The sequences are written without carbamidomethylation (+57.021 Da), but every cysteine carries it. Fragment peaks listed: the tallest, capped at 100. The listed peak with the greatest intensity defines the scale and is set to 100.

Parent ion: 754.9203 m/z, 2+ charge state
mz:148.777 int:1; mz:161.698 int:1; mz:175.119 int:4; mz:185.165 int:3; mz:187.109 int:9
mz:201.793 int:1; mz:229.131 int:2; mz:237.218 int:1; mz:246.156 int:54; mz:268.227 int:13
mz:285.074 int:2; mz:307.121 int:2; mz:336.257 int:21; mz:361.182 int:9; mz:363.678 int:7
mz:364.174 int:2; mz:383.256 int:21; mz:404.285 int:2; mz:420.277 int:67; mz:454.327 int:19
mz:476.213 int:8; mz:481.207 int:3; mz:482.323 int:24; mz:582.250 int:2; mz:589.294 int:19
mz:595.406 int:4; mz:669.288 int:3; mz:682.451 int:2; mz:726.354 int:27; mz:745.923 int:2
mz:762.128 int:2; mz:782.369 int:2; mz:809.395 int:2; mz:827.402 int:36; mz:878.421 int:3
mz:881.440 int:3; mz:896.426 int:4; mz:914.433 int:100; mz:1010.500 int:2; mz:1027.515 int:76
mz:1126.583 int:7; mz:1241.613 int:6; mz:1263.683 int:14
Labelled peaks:
m/z 175.119: y1 +R
m/z 246.156: y2 +A
m/z 361.182: y3 +D
m/z 476.213: y4 +D
m/z 589.294: y5 +L
m/z 726.354: y6 +H
m/z 363.678: y6²⁺
m/z 827.402: y7 +T
m/z 914.433: y8 +S
m/z 1027.515: y9 +L
m/z 1126.583: y10 +V
m/z 1241.613: y11 +D
m/z 268.227: b1 +(+210.20)-G
m/z 383.256: b2 +D
m/z 482.323: b3 +V
m/z 595.406: b4 +L
m/z 1263.683: b10
m/z 229.131: y2-NH3
m/z 809.395: y7-H2O
m/z 896.426: y8-H2O
m/z 1010.500: y9-NH3
m/z 454.327: a3
m/z 481.207: internal HLDD
Shortlist: {"(+210.20)-GDVLSTHLDDAR": "fairly high"}
PTMs: myristoylation on the N-terminus
Chemical formula: C67H113N17O22
Monoisotopic mass: 1507.8246 Da
Precursor mass error: +1.0 ppm
Source protein: Protein Niban 2 (NIBAN2, Q96TA1)
Species: Homo sapiens
Neutral mass: 1507.826 Da
Residues whose order the peaks leave open: none

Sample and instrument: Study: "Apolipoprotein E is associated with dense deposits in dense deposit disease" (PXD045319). The material is from Homo sapiens. Sample details: material: laser-microdissected glomeruli (FFPE kidney biopsy). The peptides result from digestion with trypsin.